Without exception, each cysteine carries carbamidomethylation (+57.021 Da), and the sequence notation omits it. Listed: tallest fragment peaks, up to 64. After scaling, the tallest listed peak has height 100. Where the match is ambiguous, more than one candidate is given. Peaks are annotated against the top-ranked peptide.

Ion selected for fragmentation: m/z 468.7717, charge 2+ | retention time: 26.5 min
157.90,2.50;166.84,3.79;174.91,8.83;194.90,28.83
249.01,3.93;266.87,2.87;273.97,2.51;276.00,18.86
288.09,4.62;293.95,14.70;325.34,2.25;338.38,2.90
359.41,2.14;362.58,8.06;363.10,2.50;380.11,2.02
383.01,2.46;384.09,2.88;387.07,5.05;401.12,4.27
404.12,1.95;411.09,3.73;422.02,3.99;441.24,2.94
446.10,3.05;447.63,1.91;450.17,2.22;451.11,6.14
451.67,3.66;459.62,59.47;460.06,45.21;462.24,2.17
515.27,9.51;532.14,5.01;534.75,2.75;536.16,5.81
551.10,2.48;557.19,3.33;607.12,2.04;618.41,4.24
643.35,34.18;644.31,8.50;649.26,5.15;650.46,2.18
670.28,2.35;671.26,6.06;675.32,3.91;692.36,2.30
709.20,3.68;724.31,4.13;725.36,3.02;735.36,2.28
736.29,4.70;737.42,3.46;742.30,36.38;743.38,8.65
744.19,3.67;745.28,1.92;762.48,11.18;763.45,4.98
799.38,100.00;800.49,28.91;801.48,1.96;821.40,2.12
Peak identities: y1+ at 174.91; b2+ at 194.90; b3-H2O+ at 276.00; y2+ at 288.09; b3+ at 293.95; y3+ at 401.12; b4-H2O+ at 404.12; b4+ at 422.02; p-H2O++ at 459.62; y4+ at 515.27; b5+ at 536.16; y5+ at 643.35; y5+ iso1 at 644.31; b6+ at 649.26; b6+ iso1 at 650.46; y6+ at 742.30; y6+ iso1 at 743.38; b7+ at 762.48; b7+ iso1 at 763.45; y7+ at 799.38; y7+ iso1 at 800.49
Sequence: HGVQNLLR - 99%
Molecular formula: C40H69N15O11; Calculated mass: 935.5301 Da; Precursor error: -1.3 ppm; Explained intensity: 69%; Bonds covered: 7 of 7; Precursor neutral mass: 935.529 Da

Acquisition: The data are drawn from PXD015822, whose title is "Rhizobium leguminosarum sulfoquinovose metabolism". The origin of the sample is Rhizobium cf. leguminosarum. Experimental condition: material: whole cell lysate; treatment: sulfoquinovose. Proteins were digested with trypsin. Setup: LTQ Orbitrap Elite, CID. Fragment masses are of low resolution, good to about 0.5 m/z.